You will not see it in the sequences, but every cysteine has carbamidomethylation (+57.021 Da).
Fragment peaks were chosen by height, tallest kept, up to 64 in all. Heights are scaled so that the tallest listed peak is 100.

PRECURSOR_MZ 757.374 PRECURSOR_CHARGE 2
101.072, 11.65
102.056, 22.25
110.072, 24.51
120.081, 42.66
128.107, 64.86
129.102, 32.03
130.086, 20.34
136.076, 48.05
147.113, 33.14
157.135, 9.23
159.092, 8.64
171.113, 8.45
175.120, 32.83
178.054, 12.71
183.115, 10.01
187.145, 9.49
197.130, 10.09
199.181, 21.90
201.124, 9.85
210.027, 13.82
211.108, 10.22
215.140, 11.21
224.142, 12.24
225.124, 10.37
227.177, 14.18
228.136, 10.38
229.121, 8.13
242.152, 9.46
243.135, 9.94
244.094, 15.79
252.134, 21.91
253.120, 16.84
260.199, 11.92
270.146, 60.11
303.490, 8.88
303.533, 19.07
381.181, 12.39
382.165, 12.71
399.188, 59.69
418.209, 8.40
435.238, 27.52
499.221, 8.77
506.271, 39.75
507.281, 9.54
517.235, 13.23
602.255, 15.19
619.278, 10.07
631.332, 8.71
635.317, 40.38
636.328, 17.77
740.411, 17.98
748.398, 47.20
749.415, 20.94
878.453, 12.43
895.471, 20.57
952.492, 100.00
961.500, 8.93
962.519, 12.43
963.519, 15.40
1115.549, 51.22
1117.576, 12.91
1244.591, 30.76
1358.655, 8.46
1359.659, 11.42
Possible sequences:
1. (+42.01)-INEYGFIEAPYR [medium]
Measured neutral mass: 1512.733 Da
Peak identities: 102.056 [immonium E], 120.081 [immonium F], 128.107 [a1], 136.076 [immonium Y], 175.120 [y1], 215.140 [internal-IE-CO], 225.124 [internal-IE-H2O], 242.152 [a2], 243.135 [internal-IE], 244.094 [internal-NE], 252.134 [b2-H2O], 253.120 [b2-NH3], 270.146 [b2], 381.181 [b3-H2O], 382.165 [b3-NH3], 399.188 [b3], 418.209 [y3-NH3], 435.238 [y3], 506.271 [y4], 602.255 [b5-NH3], 619.278 [b5], 635.317 [y5], 748.398 [y6], 878.453 [y7-NH3], 895.471 [y7], 952.492 [y8], 1115.549 [y9], 1244.591 [y10], 1358.655 [y11], 1359.659 [y11 iso1]

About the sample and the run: Sample organism: Cohnella sp. The sample: strain: 56 VKM B-36720; genome: JAZDQE000000000; material: culture supernatant (secretome); extract: in-gel tryptic digest. The enzyme used for digestion was trypsin. Instrument: Q Exactive HF (fragmentation by HCD).